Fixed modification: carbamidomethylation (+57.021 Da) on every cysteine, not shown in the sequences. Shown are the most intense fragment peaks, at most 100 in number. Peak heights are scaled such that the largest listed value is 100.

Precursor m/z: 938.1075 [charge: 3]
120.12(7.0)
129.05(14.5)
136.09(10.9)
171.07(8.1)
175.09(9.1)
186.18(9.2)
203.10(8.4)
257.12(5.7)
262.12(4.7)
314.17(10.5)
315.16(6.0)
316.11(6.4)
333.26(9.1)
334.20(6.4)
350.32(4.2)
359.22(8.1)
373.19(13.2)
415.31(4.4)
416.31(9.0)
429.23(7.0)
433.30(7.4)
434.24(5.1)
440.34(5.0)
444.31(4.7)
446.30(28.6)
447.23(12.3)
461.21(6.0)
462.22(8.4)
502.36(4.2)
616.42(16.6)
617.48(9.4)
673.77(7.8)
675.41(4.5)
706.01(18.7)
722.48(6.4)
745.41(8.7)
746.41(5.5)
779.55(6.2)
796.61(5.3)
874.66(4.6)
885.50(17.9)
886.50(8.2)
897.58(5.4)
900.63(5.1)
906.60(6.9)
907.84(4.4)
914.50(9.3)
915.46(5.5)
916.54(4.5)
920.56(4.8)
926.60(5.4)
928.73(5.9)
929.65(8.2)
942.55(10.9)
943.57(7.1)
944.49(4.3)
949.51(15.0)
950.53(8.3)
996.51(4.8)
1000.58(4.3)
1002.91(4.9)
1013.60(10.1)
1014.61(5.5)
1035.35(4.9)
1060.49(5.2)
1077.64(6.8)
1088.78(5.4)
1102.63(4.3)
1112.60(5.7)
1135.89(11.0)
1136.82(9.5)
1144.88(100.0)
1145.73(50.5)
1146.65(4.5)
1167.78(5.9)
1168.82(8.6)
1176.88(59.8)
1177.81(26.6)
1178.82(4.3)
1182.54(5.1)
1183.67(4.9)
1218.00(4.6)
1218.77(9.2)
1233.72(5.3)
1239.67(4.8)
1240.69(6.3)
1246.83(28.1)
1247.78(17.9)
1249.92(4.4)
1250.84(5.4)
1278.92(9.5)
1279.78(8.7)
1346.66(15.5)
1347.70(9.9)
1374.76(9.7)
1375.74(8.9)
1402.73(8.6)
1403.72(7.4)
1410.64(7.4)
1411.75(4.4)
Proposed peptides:
* GAQGFP(+15.99)GLRGPQGYP(+15.99)GYQGM(+15.99)EGLP(+15.99)GTR (moderate)
Observed mass: 2811.301 Da
Marked peaks: 120.12 imm(F); 129.05 b2; 136.09 imm(Y); 175.09 y1; 257.12 b3; 314.17 b4; 333.26 y3; 373.19 y7^2+ or b8^2+; 429.23 y4-NH3; 433.30 a5; 444.31 b5-NH3; 446.30 y4; 461.21 b5; 616.42 y6; 706.01 y13^2+; 745.41 y7; 746.41 y7 M+1; 900.63 b9; 949.51 y9; 950.53 y9 M+1; 1060.49 y10-NH3; 1077.64 y10; 1176.88 y22^2+; 1239.67 b13; 1278.92 y24^2+; 1402.73 b14; 1403.72 b14 M+1; 1410.64 y13; 1411.75 y13 M+1

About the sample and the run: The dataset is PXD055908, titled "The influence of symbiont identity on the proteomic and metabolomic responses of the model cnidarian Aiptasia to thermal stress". The sample originates from Exaiptasia diaphana. Cleaved with trypsin. Measured on Orbitrap Fusion Lumos (HCD). MS2 resolution: low (0.5 m/z tolerance).